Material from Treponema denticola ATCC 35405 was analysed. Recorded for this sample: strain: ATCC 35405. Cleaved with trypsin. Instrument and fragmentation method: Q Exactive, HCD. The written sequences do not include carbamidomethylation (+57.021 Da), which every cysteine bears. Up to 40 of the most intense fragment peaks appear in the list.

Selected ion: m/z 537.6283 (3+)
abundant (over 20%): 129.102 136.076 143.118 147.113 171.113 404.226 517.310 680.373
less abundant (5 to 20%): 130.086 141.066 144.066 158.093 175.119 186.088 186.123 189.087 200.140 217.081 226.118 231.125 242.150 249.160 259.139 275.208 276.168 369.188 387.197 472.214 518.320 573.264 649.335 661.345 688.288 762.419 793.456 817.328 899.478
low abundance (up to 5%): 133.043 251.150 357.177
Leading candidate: GLANLDKHIENMKK, near certain
Modifications: none; Calculated mass: 1609.8610 Da; Intensity explained: 43%; Protein's organism: Treponema denticola; Measured neutral mass: 1609.863 Da
Assignments: {"147.11": "y1", "275.21": "y2", "649.34": "y5", "762.42": "y6", "899.48": "y7", "171.11": "b2", "242.15": "b3", "129.10": "y1-H2O", "130.09": "y1-NH3", "143.12": "a2", "357.18": "int(IEN)"}